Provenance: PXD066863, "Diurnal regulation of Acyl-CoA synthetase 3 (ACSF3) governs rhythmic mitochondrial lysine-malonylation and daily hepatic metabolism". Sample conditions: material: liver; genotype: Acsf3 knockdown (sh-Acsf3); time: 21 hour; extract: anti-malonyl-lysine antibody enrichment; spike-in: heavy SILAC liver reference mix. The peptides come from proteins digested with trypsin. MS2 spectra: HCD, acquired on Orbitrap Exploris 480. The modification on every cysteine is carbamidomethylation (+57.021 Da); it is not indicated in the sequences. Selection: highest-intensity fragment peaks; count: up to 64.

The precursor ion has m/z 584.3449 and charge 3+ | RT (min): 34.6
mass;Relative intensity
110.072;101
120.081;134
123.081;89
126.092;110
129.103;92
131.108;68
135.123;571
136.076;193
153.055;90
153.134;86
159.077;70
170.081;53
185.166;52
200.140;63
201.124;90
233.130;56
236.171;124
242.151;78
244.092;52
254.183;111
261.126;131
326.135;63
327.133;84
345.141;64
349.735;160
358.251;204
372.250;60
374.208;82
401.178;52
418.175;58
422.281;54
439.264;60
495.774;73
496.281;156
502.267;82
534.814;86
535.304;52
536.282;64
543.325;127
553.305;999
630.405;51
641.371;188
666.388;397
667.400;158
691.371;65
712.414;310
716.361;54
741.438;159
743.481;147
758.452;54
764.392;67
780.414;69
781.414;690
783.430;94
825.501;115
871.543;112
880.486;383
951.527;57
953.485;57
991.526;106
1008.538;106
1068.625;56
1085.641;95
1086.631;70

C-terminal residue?
Lysine [K].

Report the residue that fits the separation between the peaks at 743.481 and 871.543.
Observed difference: 128.062. Matching residue: glutamine (Q). Residue mass: 128.059.

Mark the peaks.
153.13  y1 +K[Label:13C(6)]
254.18  y2 +T
439.26  y4 +GQ
496.28  y5 +G
553.31  y6 +G
666.39  y7 +I
781.41  y8 +D
880.49  y9 +V
1008.54  y10 +Q
691.37  y13(2+) +PYI
236.17  b2 +K[Label:13C(6)]T
630.41  b5 +K[Label:13C(6)]PY
743.48  b6 +I
372.25  b6(2+)
871.54  b7 +Q
1085.64  b9 +VD
543.33  b9(2+)
135.12  y1-H2O
535.30  y6-H2O
536.28  y6-NH3
764.39  y8-NH3
991.53  y10-NH3
495.77  y10-H2O(2+)
1068.63  b9-NH3
534.81  b9-NH3(2+)
233.13  internal PY-CO
242.15  internal IQ
261.13  internal PY
374.21  internal PYI
502.27  internal PYIQ
716.36  internal PYIQVD
136.08  imm(Y)

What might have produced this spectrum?
K[Label:13C(6)]TK[Label:13C(6)]PYIQVDIGGGQTK[Label:13C(6)]
ID confidence: 0.99

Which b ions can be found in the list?
b2, b5, b6, b7 and b9.

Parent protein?
Endoplasmic reticulum chaperone BiP (Hspa5, P20029), residues 124 to 139.

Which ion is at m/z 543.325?
Identity of m/z 543.325: b9(2+) - the first 9 residues (KTKPYIQVD), charge 2+.